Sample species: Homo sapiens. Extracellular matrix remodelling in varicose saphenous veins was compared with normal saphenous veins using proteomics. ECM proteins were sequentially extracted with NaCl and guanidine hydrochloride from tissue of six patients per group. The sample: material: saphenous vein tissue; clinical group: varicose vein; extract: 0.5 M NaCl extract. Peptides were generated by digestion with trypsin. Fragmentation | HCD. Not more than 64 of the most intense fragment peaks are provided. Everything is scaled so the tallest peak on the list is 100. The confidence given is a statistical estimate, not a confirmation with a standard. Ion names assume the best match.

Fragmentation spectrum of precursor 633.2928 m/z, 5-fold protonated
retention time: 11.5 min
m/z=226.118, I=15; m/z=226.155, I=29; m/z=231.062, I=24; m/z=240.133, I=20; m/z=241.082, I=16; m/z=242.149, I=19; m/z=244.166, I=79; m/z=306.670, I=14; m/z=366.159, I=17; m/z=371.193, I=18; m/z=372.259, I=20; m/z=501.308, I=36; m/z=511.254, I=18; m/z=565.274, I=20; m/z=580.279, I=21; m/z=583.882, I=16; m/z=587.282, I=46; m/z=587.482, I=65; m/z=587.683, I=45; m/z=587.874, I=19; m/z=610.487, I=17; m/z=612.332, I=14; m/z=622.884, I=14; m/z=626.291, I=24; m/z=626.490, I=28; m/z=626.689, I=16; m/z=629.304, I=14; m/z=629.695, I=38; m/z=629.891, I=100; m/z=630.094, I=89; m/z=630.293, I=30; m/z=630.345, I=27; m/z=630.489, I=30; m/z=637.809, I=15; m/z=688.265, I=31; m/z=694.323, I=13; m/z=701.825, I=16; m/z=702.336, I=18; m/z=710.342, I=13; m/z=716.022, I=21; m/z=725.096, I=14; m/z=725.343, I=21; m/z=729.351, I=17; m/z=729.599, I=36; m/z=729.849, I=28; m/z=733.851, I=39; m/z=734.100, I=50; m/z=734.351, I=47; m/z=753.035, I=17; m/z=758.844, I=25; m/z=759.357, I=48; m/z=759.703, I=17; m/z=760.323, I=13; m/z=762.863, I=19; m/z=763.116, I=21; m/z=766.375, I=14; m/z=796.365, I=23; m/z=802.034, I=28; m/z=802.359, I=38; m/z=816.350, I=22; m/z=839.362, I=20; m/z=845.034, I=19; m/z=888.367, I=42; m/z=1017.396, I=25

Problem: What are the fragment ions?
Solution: 244.166 y2 +PK | 372.259 y3 +K | 501.308 y4 +E | 630.345 y5 +E | 637.809 y10^2 | 702.336 y11^2 +E | 766.375 y12^2 +K | 511.254 y12^3 | 716.022 y17^3 | 587.282 y23^5 | 231.062 b2 +N[+0.9840]D | 688.265 b5 +WRD | 1017.396 b8 +AEE | 694.323 b11^2 +NKK | 758.844 b12^2 +E | 816.350 b13^2 +D | 630.293 b15^3 +KE | 802.034 b19^3 | 845.034 b20^3 +E | 226.155 y2-H2O | 242.149 y4-H2O^2 | 612.332 y5-H2O | 306.670 y5-H2O^2 | 371.193 y6-H2O^2 | 629.304 y10-NH3^2 | 629.695 p-H2O^5 | 629.891 p-NH3^5 | 587.482 y23^5 iso1 | 587.683 y23^5 iso2 | 630.094 p-NH3^5 iso1

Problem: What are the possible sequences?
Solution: N[+0.9840]DWRDAEENKKEDKEKEEEEEEKPK (prob. 98%)